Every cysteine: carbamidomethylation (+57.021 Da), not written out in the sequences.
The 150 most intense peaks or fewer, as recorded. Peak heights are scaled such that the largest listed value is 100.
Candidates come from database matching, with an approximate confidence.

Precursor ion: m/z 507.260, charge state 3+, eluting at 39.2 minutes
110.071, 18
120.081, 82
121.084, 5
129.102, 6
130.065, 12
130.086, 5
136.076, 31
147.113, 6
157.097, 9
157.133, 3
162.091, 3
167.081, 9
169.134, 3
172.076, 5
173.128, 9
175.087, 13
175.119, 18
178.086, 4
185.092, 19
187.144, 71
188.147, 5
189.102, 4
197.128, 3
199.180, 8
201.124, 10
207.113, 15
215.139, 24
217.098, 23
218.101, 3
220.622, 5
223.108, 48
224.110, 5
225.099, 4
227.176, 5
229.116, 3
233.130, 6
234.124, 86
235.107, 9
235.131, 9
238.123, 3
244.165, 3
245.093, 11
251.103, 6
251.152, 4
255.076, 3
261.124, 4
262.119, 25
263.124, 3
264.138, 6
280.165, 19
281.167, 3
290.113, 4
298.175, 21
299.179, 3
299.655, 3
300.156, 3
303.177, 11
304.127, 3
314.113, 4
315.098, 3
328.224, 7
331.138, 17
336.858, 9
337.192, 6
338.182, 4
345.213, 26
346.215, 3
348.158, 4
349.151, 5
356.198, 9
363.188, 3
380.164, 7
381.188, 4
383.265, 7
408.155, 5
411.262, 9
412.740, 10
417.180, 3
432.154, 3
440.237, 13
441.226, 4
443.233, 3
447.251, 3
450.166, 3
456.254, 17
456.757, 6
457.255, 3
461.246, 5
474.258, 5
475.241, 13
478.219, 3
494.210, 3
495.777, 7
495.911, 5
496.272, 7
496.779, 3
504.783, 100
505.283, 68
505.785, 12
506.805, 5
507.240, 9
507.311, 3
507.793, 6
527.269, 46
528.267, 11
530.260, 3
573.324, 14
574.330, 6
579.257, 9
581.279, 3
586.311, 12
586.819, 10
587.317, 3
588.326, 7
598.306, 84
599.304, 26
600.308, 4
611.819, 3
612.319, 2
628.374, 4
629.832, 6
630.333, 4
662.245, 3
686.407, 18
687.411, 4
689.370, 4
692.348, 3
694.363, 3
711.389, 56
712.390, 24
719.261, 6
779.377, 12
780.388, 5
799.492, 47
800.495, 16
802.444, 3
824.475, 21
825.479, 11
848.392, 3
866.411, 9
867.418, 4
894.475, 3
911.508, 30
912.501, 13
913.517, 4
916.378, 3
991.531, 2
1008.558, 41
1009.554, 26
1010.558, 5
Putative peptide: NFSYPSLLASHQR
Probability: 0.99
Other possibilities: none close
Modified residues: none
Monoisotopic mass: 1518.7579 Da
Matched intensity: 68%
Neutral mass: 1518.758 Da
Stretches of unproven order: N1-F2
Interpreted peaks:
110.071	Imm-H
120.081	Imm-F
121.084	Imm-F iso1
136.076	Imm-Y
157.097	internal PS-CO
167.081	internal PS-H2O
173.128	internal SL-CO
175.119	y(1)
185.092	internal PS
199.180	internal LL-CO
201.124	internal SL
207.113	internal FS-CO
217.098	internal FS-H2O
218.101	internal FS-H2O iso1
220.622	y(3)++
223.108	internal SY-CO
224.110	internal SY-CO iso1
225.099	internal SH
227.176	internal LL
233.130	internal YP-CO
234.124	a(2)
235.107	internal FS
245.093	b(2)-NH3
251.103	internal SY
261.124	internal YP
262.119	b(2)
263.124	b(2) iso1
264.138	y(4)++
280.165	internal PSL-H2O
281.167	internal PSL-H2O iso1
298.175	internal PSL
299.179	internal PSL iso1
299.655	y(5)++
303.177	y(2)
331.138	b(3)-H2O
348.158	internal SYP
349.151	b(3)
356.198	y(6)++
411.262	internal PSLL
412.740	y(7)++
440.237	y(3)
447.251	y(8)-H2O++
456.254	y(8)++
456.757	y(8)++ iso1
457.255	y(8)++ iso2
495.777	y(9)-H2O++
496.272	y(9)-NH3++
504.783	y(9)++
505.283	y(9)++ iso1
505.785	y(9)++ iso2
527.269	y(4)
528.267	y(4) iso1
581.279	y(5)-NH3
586.311	y(10)++
598.306	y(5)
599.304	y(5) iso1
600.308	y(5) iso2
629.832	y(11)++
630.333	y(11)++ iso1
694.363	y(6)-NH3
711.389	y(6)
712.390	y(6) iso1
824.475	y(7)
825.479	y(7) iso1
894.475	y(8)-NH3
911.508	y(8)
991.531	y(9)-NH3
1008.558	y(9)
1009.554	y(9) iso1
1010.558	y(9) iso2

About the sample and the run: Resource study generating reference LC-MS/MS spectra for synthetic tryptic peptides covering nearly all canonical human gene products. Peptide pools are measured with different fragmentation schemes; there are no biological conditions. Experimental condition: run type: standard. Tandem mass spectra were obtained by HCD. Origin: chemical peptide synthesis.